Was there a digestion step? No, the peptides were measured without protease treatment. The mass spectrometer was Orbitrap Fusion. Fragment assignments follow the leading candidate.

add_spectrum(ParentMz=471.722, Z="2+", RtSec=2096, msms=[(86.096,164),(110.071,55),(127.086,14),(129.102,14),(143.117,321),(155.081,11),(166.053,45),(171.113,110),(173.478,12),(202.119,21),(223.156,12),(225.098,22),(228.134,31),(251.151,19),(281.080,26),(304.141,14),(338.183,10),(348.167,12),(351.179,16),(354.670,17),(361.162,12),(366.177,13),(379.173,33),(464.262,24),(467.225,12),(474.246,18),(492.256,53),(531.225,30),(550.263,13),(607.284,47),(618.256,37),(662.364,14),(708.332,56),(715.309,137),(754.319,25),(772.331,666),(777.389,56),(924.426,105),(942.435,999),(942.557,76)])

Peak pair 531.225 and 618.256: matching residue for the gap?
Difference 87.031, in line with serine (S) (residue mass 87.032).

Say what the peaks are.
166.05 y(1); 281.08 y(2); 531.23 y(4); 618.26 y(5); 715.31 y(6); 772.33 y(7); 171.11 b(2); 228.13 b(3); 662.36 b(7); 777.39 b(8); 467.23 y(4)-CH4SO; 708.33 y(7)-CH4SO; 754.32 y(7)-H2O; 143.12 a(2); 942.44 precursor; 127.09 internal GP-CO; 155.08 internal GP; 223.16 internal HL-CO; 225.10 internal SH; 251.15 internal HL; 338.18 internal SHL; 366.18 internal HLD; 379.17 internal GPSH; 550.26 internal PSHLD; 86.10 Imm-L/I; 110.07 Imm-H

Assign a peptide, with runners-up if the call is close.
  GLGPSHLDM(ox), probability 99%